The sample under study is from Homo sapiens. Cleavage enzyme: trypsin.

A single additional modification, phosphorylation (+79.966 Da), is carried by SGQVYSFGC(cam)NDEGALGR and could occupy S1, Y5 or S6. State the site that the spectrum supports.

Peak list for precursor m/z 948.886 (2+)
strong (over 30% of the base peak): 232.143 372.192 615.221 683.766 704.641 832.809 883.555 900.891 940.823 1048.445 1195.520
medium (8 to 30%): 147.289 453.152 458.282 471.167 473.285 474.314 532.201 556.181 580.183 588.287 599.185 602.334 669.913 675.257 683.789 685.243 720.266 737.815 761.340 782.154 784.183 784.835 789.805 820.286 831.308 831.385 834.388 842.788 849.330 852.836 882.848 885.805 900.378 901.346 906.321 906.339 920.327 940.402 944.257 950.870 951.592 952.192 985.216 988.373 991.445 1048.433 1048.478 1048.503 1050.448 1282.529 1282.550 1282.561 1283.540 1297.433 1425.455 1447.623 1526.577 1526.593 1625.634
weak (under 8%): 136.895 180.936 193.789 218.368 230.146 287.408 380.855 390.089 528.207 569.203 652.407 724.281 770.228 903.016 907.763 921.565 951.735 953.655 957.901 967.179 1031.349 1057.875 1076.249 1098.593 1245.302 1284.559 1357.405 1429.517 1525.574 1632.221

The peptide is SGQVY(ph)SFGC(cam)NDEGALGR, with the modification on Y5. The site that agrees with b5 at 615.221 and y12 at 1282.550 is Y5 and not S6. b4 at 372.192 and y13 at 1525.574 can be explained by Y5 but not by S1.

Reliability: 99%
Interpreted peaks: 232.143 [y2], 372.192 [b4], 471.167 [internal-QVY(ph)], 473.285 [y5], 602.334 [y6], 615.221 [b5], 831.308 [b7-H2O], 831.385 [y8], 849.330 [b7], 906.339 [b8], 991.445 [y9], 1048.445 [y10], 1195.520 [y11], 1282.550 [y12], 1525.574 [y13]